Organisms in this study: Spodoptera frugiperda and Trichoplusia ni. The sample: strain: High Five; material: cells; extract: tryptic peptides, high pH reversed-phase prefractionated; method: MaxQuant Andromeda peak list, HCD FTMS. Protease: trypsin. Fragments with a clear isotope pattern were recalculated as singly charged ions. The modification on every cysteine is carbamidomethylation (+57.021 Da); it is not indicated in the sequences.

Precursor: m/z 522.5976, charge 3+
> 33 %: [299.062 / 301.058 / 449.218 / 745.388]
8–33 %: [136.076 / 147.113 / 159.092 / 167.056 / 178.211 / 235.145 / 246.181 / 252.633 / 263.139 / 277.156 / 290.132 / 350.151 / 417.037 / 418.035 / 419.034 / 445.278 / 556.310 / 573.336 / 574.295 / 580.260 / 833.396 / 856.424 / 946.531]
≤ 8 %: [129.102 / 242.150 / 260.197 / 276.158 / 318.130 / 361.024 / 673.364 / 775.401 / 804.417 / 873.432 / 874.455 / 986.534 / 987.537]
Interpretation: VYWMLQGDQGQLK
Match probability: 0.99
Modifications: none; Elemental formula: C71H108N18O20S; Mass error: +0.1 ppm; Backbone bonds with an ion: 8 of 12; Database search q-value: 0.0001; Observed mass: 1564.771 Da
Ion assignments: [(745.39, "y(7)"), (449.22, "b(3)"), (159.09, "imm W"), (136.08, "imm Y"), (235.15, "a(2)"), (556.31, "y(5)-17"), (573.34, "y(5)"), (856.42, "y(8)-17"), (445.28, "y(4)"), (147.11, "y(1)"), (580.26, "b(4)"), (350.15, "int YW"), (263.14, "b(2)"), (290.13, "int WM-28"), (242.15, "int LQ"), (260.20, "y(2)"), (987.54, "y(9) 13C"), (129.10, "y(1)-18"), (318.13, "int WM"), (986.53, "y(9)")]